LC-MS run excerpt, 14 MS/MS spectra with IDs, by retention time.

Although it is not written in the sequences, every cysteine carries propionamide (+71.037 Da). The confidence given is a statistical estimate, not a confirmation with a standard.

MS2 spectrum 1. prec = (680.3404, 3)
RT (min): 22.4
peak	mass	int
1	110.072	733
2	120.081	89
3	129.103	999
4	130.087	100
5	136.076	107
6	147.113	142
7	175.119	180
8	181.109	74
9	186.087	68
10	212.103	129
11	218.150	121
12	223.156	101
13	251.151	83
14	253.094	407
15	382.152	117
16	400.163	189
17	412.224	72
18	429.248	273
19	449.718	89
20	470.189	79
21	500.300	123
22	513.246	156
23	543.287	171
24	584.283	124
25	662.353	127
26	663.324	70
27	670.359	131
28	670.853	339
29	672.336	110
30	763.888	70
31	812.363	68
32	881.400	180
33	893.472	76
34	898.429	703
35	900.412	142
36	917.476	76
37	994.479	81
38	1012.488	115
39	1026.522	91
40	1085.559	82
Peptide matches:
#1 HDFIANGGSLKPEENPNAK selected as M+1 0.99
Peak assignments:
110.072,immonium H
120.081,immonium F
129.103,y1-H2O
130.087,y1-NH3
147.113,y1
186.087,internal AN
212.103,internal NP
218.150,y2
253.094,b2
382.152,b3-H2O
400.163,b3
412.224,y4-NH3
429.248,y4
449.718,y8^2
470.189,internal PEEN
513.246,b4
543.287,y5
584.283,b5
670.853,y13^2
672.336,y6
812.363,b8
881.400,b9-H2O
893.472,y17^2
898.429,y8
994.479,b10-H2O
1012.488,b10
1026.522,y9

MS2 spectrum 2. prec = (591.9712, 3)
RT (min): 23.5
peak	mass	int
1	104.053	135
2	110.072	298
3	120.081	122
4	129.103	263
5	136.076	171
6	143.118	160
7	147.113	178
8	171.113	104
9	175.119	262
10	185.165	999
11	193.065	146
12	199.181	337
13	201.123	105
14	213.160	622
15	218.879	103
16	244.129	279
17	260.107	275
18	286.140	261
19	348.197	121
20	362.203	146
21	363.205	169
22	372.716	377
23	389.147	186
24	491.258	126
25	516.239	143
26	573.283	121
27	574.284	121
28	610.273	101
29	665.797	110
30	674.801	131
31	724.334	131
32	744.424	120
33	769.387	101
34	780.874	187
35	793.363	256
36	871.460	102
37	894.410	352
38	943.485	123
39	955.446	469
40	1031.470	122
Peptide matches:
#1 IVLVETSHTGNMGSTAR selected as M+1 0.99
Peak assignments:
104.053,immonium M
110.072,immonium H
175.119,y1
185.165,a2
213.160,b2
491.258,y5
516.239,y10^2
610.273,y12^2
665.797,y13-H2O^2
674.801,y13^2
724.334,y14^2
780.874,y15^2
793.363,y8
894.410,y9
1031.470,y10

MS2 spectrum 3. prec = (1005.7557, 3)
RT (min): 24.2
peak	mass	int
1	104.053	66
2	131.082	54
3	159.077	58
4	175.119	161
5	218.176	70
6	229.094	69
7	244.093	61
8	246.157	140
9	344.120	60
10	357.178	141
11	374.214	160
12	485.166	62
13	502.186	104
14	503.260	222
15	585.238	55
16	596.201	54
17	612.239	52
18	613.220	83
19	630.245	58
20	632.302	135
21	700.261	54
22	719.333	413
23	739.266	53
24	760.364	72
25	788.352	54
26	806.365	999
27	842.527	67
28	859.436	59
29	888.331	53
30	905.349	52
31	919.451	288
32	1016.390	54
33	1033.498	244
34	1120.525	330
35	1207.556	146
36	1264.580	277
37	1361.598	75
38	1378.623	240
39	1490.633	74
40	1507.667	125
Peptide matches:
#1 SANNDQSGMGAGAGTGMENGSSNLSSEEQAR selected as M+1 0.99
Peak assignments:
104.053,immonium M
131.082,a2
159.077,b2
175.119,y1
229.094,internal NN
244.093,internal DQ
246.157,y2
344.120,internal NND
374.214,y3
485.166,b5-NH3
502.186,b5
503.260,y4
612.239,b6-H2O
613.220,b6-NH3
630.245,b6
632.302,y5
700.261,b7-NH3
719.333,y6
788.352,y7-H2O
806.365,y7
905.349,b9
919.451,y8
1033.498,y9
1120.525,y10
1207.556,y11
1264.580,y12
1361.598,y13-NH3
1378.623,y13
1490.633,y14-NH3
1507.667,y14

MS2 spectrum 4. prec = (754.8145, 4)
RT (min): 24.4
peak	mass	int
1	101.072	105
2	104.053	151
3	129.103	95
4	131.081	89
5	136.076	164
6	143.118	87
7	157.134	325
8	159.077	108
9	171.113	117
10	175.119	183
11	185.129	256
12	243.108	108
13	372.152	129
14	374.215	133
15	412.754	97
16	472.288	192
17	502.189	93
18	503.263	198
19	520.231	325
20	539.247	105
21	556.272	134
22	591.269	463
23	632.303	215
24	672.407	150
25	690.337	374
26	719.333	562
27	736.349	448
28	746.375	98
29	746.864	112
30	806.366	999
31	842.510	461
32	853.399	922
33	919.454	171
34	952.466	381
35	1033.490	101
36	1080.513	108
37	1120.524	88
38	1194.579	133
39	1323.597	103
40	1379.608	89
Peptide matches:
#1 SANNDQSGMGAGAGTGMEN(+0.98)GSSNLSSEEQAR selected as M+1 0.85
Peak assignments:
101.072,immonium Q
104.053,immonium M
131.081,a2
159.077,b2
175.119,y1
374.215,y3
502.189,b5
503.263,y4
632.303,y5
719.333,y6
806.366,y7
919.454,y8
1033.490,y9
1120.524,y10
1379.608,y13

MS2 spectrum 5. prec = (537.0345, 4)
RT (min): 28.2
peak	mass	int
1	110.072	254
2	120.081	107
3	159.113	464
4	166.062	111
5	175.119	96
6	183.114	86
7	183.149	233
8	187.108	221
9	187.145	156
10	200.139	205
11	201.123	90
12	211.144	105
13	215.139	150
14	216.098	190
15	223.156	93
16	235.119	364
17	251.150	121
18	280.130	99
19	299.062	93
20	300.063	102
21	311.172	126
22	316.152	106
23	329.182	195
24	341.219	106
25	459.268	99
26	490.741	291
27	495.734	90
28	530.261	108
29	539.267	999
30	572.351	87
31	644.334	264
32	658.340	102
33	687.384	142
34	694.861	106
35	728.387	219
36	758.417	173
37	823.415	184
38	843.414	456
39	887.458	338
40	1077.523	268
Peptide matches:
#1 ITNITDVTPIPHN(+0.98)GCRPPK 0.99
Precursor error: +1.9 ppm
Peak assignments:
110.072,immonium H
183.114,internal VT-H2O
183.149,internal PI-CO
187.145,a2
201.123,internal VT
211.144,internal PI
215.139,b2
216.098,internal TN
235.119,internal PH
311.172,b3-H2O
316.152,internal TDV
329.182,b3
341.219,y3
490.741,y8^2
539.267,y9^2
644.334,y11^2
658.340,b6
694.861,y12^2
728.387,y6
843.414,y7
1077.523,y9

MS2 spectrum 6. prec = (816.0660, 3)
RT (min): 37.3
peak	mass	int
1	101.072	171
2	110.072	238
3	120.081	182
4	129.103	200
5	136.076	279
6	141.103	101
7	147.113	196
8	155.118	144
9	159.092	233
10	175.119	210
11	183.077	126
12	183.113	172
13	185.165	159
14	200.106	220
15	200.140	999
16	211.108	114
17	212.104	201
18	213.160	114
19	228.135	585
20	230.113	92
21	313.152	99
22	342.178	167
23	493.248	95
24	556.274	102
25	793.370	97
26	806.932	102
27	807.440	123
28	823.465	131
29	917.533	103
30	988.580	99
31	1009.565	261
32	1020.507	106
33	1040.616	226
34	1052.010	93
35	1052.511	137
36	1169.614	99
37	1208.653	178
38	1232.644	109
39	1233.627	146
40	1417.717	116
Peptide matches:
#1 NINPSQTAAWQALQQHYAQM(+15.99)K selected as M+2 0.85
Peak assignments:
101.072,immonium Q
110.072,immonium H
129.103,y1-H2O
136.076,immonium Y
147.113,y1
159.092,immonium W
200.106,internal QA
200.140,a2
211.108,b2-NH3
212.104,internal NP
228.135,b2
230.113,internal QT
313.152,internal PSQ
342.178,b3
493.248,y4
556.274,internal PSQTAA
793.370,y6
1052.010,y18^2
1052.511,y18^2 M+1
1169.614,y10-CH4SO

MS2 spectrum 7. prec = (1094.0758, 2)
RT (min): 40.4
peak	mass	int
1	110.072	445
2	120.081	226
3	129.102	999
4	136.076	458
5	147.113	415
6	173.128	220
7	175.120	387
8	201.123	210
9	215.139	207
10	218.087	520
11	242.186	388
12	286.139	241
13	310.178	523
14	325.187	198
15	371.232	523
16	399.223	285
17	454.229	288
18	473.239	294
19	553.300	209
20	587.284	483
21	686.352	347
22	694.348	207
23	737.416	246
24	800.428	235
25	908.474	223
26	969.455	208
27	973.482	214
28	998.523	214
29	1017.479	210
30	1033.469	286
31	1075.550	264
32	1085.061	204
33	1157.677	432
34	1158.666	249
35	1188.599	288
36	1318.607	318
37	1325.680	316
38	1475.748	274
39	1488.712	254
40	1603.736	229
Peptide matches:
#1 LKEIVDYHNFQLVNYYK selected as M+1 0.99
Peak assignments:
110.072,immonium H
120.081,immonium F
129.102,y1-H2O
136.076,immonium Y
147.113,y1
242.186,b2
310.178,y2
371.232,b3
473.239,y3
587.284,y4
686.352,y5
694.348,b11^2
800.428,b13^2
908.474,y14^2
998.523,b8
1085.061,precursor-NH3^2
1188.599,y9
1325.680,y10
1488.712,y11
1603.736,y12

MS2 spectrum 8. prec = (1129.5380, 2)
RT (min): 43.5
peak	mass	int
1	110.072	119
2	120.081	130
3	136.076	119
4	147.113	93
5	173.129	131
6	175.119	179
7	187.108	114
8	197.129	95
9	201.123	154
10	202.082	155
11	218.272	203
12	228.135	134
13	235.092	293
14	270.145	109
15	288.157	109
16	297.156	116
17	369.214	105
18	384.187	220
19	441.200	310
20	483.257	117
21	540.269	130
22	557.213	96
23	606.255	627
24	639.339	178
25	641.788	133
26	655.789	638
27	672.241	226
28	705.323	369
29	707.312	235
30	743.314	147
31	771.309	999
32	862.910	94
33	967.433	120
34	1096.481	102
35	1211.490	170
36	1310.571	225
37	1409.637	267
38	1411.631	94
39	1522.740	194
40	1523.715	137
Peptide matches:
#1 SGM(+15.99)HQDVPVEDVVINSVTVSE selected as M+1 0.95
Peak assignments:
110.072,immonium H
173.129,internal VT-CO
187.108,internal SV
197.129,internal VP
201.123,internal VT
202.082,internal NS
228.135,internal IN
235.092,y2
270.145,internal SVT-H2O
288.157,internal SVT
441.200,internal PVED
540.269,internal PVEDV
557.213,b5
606.255,b11^2
639.339,internal PVEDVV
655.789,b12^2
672.241,b6
705.323,b13^2
707.312,b7-CH4SO
743.314,a7
771.309,b7
967.433,b9
1096.481,b10
1310.571,b12
1409.637,b13

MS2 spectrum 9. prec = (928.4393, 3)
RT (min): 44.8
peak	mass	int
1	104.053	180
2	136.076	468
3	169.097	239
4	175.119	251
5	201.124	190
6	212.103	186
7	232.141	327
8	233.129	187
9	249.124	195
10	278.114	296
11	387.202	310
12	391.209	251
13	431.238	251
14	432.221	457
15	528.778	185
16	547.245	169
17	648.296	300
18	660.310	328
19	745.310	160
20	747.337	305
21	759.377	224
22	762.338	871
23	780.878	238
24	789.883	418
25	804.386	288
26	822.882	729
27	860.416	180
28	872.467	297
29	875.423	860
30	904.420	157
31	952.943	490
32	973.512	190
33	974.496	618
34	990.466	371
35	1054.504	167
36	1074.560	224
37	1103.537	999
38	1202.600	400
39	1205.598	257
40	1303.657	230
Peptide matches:
#1 YNNPAFAVPYPTMNFGHISGGDAANR selected as M+2 0.90
Peak assignments:
104.053,immonium M
136.076,immonium Y
175.119,y1
278.114,b2
387.202,internal PAFA
431.238,y4
660.310,y7
747.337,y8
822.882,y16^2
860.416,y9
904.420,y17^2
952.943,y18^2
1054.504,y11

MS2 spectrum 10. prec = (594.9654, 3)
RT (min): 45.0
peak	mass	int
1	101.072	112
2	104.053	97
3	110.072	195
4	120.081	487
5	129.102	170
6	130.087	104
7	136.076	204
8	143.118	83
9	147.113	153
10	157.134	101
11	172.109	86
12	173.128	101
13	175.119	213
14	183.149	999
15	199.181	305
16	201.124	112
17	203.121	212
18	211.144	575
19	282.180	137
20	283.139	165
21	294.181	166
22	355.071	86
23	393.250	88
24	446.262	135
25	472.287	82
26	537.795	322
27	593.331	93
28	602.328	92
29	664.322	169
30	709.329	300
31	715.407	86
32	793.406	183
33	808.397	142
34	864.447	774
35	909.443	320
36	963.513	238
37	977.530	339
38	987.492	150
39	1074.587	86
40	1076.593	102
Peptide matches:
#1 PGQSFFPLTVNYQER 0.90
Precursor error: +0.4 ppm
Peak assignments:
101.072,immonium Q
120.081,immonium F
136.076,immonium Y
175.119,y1
283.139,b3
709.329,y5
808.397,y6
909.443,y7

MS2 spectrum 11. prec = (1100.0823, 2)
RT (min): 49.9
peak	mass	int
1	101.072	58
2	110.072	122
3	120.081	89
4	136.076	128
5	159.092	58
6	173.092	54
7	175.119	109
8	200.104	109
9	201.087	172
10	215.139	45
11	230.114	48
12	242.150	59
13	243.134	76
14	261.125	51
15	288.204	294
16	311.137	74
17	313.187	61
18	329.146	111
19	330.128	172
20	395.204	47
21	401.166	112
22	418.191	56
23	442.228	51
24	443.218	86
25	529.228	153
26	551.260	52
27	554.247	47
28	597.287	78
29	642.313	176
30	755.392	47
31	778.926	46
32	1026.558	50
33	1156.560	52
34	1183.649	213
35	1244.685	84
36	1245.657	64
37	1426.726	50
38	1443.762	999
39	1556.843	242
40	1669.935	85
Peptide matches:
#1 AEEAQILPYPVQNALTGDIR selected as M+1 0.90
Peak assignments:
101.072,immonium Q
136.076,immonium Y
173.092,a2
175.119,y1
200.104,internal AQ
201.087,b2
215.139,internal LT
242.150,internal QI
261.125,internal PY
288.204,y2
311.137,internal EAQ-H2O
313.187,internal AQI
329.146,internal EAQ
330.128,b3
401.166,b4
442.228,internal EAQI
443.218,y4-NH3
529.228,b5
642.313,b6
755.392,b7
778.926,y14^2
1183.649,y11
1426.726,y13-NH3
1443.762,y13
1556.843,y14
1669.935,y15

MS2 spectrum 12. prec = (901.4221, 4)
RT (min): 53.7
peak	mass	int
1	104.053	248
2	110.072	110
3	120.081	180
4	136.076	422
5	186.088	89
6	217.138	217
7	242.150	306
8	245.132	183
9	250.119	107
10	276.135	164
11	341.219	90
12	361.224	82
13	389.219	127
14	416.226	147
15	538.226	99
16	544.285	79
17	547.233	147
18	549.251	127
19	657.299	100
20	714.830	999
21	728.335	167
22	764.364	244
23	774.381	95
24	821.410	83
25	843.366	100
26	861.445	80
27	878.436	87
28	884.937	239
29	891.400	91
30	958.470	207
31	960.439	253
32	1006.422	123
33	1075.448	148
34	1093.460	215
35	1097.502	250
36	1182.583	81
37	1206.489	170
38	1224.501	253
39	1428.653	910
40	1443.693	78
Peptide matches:
#1 AFEHTAAYDSMIANYFGALVPAYHGETEQPSGR selected as M+2 0.90
Peak assignments:
104.053,immonium M
110.072,immonium H
120.081,immonium F
136.076,immonium Y
186.088,internal AN
217.138,internal MI-CO
242.150,internal GAL
245.132,internal MI
276.135,internal FGA
341.219,internal GALV
389.219,internal FGAL
416.226,y4
538.226,b10-H2O^2
544.285,y5
547.233,b10^2
549.251,y10^2
657.299,b6
714.830,y13^2
728.335,b7
764.364,y14^2
774.381,y7
843.366,b15^2
884.937,y17^2
891.400,b8
958.470,y18^2
960.439,y9
1006.422,b9
1075.448,b10-H2O
1093.460,b10
1097.502,y10
1206.489,b11-H2O
1224.501,b11
1428.653,y13

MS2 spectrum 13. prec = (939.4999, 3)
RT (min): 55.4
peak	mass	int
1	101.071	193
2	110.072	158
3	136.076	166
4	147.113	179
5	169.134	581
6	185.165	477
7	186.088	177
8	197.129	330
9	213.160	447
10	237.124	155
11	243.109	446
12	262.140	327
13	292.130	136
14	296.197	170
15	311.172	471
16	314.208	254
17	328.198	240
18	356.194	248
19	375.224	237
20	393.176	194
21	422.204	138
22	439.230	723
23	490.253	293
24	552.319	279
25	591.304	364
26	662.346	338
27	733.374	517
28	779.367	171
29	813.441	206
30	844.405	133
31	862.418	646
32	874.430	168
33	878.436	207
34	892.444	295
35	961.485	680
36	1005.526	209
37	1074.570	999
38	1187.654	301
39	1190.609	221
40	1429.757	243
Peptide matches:
#1 LVTYQTDALGQPVNQILVEAATDIDK selected as M+1 0.99
Peak assignments:
101.071,immonium Q
136.076,immonium Y
147.113,y1
169.134,internal PV-CO
185.165,a2
186.088,internal GQ
197.129,internal PV
213.160,b2
243.109,internal NQ
262.140,y2
292.130,internal YQ
296.197,b3-H2O
311.172,internal PVN
314.208,b3
356.194,internal NQI
375.224,y3
393.176,internal TYQ
439.230,internal QPVN
490.253,y4
591.304,y5
733.374,y7
813.441,y15^2
844.405,y8-H2O
862.418,y8
874.430,b8-H2O
892.444,b8
961.485,y9
1005.526,b9
1074.570,y10
1187.654,y11
1190.609,b11
1429.757,y13

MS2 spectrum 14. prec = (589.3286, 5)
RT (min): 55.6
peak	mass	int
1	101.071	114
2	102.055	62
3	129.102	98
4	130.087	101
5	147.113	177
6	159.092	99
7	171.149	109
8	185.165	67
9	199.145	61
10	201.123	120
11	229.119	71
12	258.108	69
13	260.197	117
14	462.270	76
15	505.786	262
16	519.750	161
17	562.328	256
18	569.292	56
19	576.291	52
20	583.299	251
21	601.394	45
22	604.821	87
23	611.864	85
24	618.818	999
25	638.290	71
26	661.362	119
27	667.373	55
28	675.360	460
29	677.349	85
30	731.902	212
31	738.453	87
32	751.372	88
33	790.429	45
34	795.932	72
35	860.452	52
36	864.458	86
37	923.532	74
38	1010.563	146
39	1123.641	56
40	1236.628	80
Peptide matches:
#1 VVWHNRPFEAIIQEVLSGQHDLLLK selected as M+1 0.99
Peak assignments:
101.071,immonium Q
102.055,immonium E
129.102,y1-H2O
130.087,y1-NH3
147.113,y1
159.092,immonium W
171.149,a2
199.145,b2
201.123,internal LS
229.119,internal EV
258.108,internal QE
260.197,y2
462.270,y8^2
505.786,y9^2
562.328,y10^2
583.299,b9^2
601.394,y5
611.864,y11^2
618.818,b10^2
667.373,y12-H2O^2
675.360,b11^2
731.902,b12^2
738.453,y6
795.932,b13^2
860.452,b14^2
923.532,y8
1010.563,y9
1123.641,y10
1236.628,b10

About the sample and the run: Proteins were proteolysed with trypsin. Recorded on Q Exactive.